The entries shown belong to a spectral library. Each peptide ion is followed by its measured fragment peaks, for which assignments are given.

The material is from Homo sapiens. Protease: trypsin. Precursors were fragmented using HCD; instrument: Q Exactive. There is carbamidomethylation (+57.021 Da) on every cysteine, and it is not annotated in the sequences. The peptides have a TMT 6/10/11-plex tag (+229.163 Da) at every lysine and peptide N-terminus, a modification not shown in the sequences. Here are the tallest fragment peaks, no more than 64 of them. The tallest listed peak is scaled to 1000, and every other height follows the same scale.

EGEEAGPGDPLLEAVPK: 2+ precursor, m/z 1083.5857
(176.160 12)
(183.150 42) <int PL-CO>
(211.144 40) <int PL>
(230.170 205) <intact tag>
(243.134 14) <int LE>
(270.108 64) <int PGD>
(314.171 12) <int LEA>
(319.210 13)
(324.228 38) <int PLL>
(327.130 64) <int GPGD>
(331.218 31) <a1>
(359.213 83) <b1>
(376.276 121) <y1>
(416.233 25) <b2>
(453.272 57) <int PLLE>
(472.325 56)
(473.329 1000) <y2>
(496.314 11)
(517.282 42) <a3>
(524.307 68) <int PLLEA>
(536.243 26)
(545.277 111) <b3>
(572.398 75) <y3>
(584.770 90)
(623.377 26) <int PLLEAV>
(643.434 44) <y4>
(646.325 74) <a4>
(673.315 10)
(674.319 219) <b4>
(717.362 40) <a5>
(722.373 12)
(745.357 218) <b5>
(772.477 34) <y5>
(793.407 26)
(801.379 10)
(802.377 198) <b6>
(850.430 11)
(956.452 49) <b8>
(999.492 29)
(1053.471 55) <b9-H2O>
(1070.477 44)
(1071.479 643) <b9>
(1074.583 11) <precursor-H2O 2+>
(1095.696 87) <y8>
(1253.616 21) <a11>
(1281.619 76) <b11>
(1394.701 34) <b12>
(1523.744 68) <b13>
(1594.777 57) <b14>
(1693.850 49) <b15>
Est. probability: 0.99

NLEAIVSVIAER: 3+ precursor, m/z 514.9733
(154.061 12)
(157.134 29) <int AI-CO>
(158.092 45) <y1-NH3>
(159.113 110) <int VS-CO>
(169.097 13) <int VS-H2O>
(173.092 26) <int EA-CO>
(175.119 229) <y1>
(185.128 35) <int AI>
(185.165 38) <int IV-CO>
(187.108 74) <int VS>
(201.087 46) <int EA>
(213.160 18) <int IV>
(226.118 12)
(230.170 53) <intact tag>
(252.098 13)
(268.165 43) <int VSV-H2O>
(269.124 49)
(282.182 24) <int IVS-H2O>
(286.176 18) <int VSV>
(287.135 61) <y2-NH3>
(293.674 27)
(300.192 45) <int IVS>
(304.161 40) <y2>
(314.171 22) <int LEA>
(316.219 24) <a1>
(329.192 24)
(340.161 39)
(344.213 155) <b1>
(353.218 16)
(358.172 90) <y3-NH3>
(371.229 25) <int AIVS>
(375.198 155) <y3>
(429.302 70) <a2>
(457.297 220) <b2>
(471.256 36) <y4-NH3>
(488.283 296) <y4>
(547.348 12)
(558.345 73) <a3>
(585.336 25)
(586.340 750) <b3>
(629.382 105) <a4>
(656.374 56) <y6-H2O>
(657.377 1000) <b4>
(674.383 523) <y6>
(742.465 66) <a5>
(755.440 15) <y7-H2O>
(769.459 13)
(770.461 313) <b5>
(773.451 207) <y7>
(869.530 24) <b6>
(886.537 20) <y8>
(938.550 64) <b7-H2O>
(957.570 10) <y9>
Est. probability: 0.99

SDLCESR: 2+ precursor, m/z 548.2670
(158.092 50) <y1-NH3>
(175.119 140) <y1>
(197.093 23)
(197.129 15)
(230.170 61) <intact tag>
(245.125 15) <y2-NH3>
(248.181 28)
(261.090 41)
(262.151 79) <y2>
(271.176 41)
(288.203 36)
(310.176 13)
(354.214 78)
(357.253 47)
(358.250 12)
(401.201 13)
(414.210 45)
(414.245 27)
(432.229 76) <b2>
(442.240 14)
(445.260 17)
(457.264 76)
(466.278 11)
(484.288 1000)
(487.284 24)
(533.262 24)
(539.264 15) <precursor-H2O 2+>
(545.313 32) <b3>
(573.323 21)
(614.336 11)
(632.316 13)
(664.309 46) <y5>
(677.349 24) <a4>
(705.342 27) <b4>
(779.337 12) <y6>
(806.392 15) <a5>
(834.386 20) <b5>
(937.407 18)
(938.402 23)
(939.407 25)
(941.413 37)
Est. probability: 0.99

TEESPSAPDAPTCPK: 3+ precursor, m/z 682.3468
(133.043 68) <imm(C(cam))>
(167.081 59) <int SP-H2O>
(169.097 20) <int AP>
(171.113 61) <int PT-CO>
(176.160 28)
(181.097 49) <int PT-H2O>
(185.092 70) <int SP>
(188.160 19)
(199.108 53) <int PT>
(213.087 344) <int PD>
(230.170 223) <intact tag>
(237.168 48) <y2 2+>
(238.118 56) <int PSA-H2O>
(244.075 24) <int TC-H2O>
(248.181 19)
(250.118 21)
(256.129 23) <int PSA>
(262.085 33) <int TC>
(266.113 22)
(284.124 176) <int APD>
(303.223 19) <a1>
(308.178 20)
(317.183 64) <y3 2+>
(331.218 48) <b1>
(341.128 80) <int PTC-H2O>
(359.138 33) <int PTC>
(376.276 240) <y1>
(390.200 19)
(407.228 21) <y5-H2O 2+>
(412.702 20)
(416.233 87) <y5 2+>
(421.707 21)
(432.266 19) <a2>
(460.260 113) <b2>
(472.327 30)
(473.328 1000) <y2>
(561.307 61) <a3>
(589.303 274) <b3>
(633.359 214) <y3>
(648.339 93) <a4>
(658.325 101) <b4-H2O>
(676.335 387) <b4>
(711.386 21)
(734.407 135) <y4>
(744.390 83)
(773.391 25) <b5>
(813.449 22) <y5-H2O>
(831.460 299) <y5>
(833.429 29)
(842.409 186) <b6-H2O>
(860.420 244) <b6>
(885.453 43)
(902.501 44) <y6>
(903.460 161) <a7>
(913.447 91) <b7-H2O>
(931.457 238) <b7>
(1017.521 29) <y7>
(1114.576 22) <y8>
(1143.537 137) <b9>
(1206.668 30)
(1207.623 19)
(1208.616 33)
(1210.627 19)
(1214.575 39) <b10>
Est. probability: 0.99

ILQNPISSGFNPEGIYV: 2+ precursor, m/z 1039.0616
(120.081 288) <imm(F)>
(136.076 253) <imm(Y)>
(138.055 544)
(155.082 36)
(168.066 180)
(183.149 65)
(186.076 65)
(199.108 145) <int PE-CO>
(204.087 283)
(212.103 103) <int NP>
(227.103 430) <int PE>
(230.170 584) <intact tag>
(243.134 44)
(248.181 141)
(274.092 103)
(281.149 131) <y2>
(284.124 665) <int PEG>
(298.175 43) <int PIS>
(300.156 37) <int EGI>
(315.259 119) <a1>
(343.254 401) <b1>
(349.724 60)
(358.228 45)
(366.137 47)
(369.213 307)
(376.276 245)
(397.208 184) <int PEGI>
(398.168 52) <int NPEG>
(398.249 146)
(430.285 36)
(440.795 59)
(448.315 40)
(456.339 253) <b2>
(471.314 57)
(493.207 37)
(498.307 106)
(501.183 40)
(532.275 57)
(556.400 38) <a3>
(572.221 40)
(584.398 367) <b3>
(670.446 110) <a4>
(677.350 38) <y6>
(697.437 38)
(698.439 1000) <b4>
(703.341 40)
(795.492 118) <b5>
(805.426 50)
(880.588 42) <a6>
(898.512 101)
(908.579 403) <b6>
(967.613 42) <a7>
(995.606 152) <b7>
(1030.525 100)
(1064.625 42) <b8-H2O>
(1128.587 41)
(1139.658 128) <b9>
(1146.600 43)
(1258.737 123) <a10>
(1286.731 158) <b10>
(1397.756 55)
(1400.776 320) <b11>
(1694.953 38)
(1701.487 44)
Est. probability: 0.99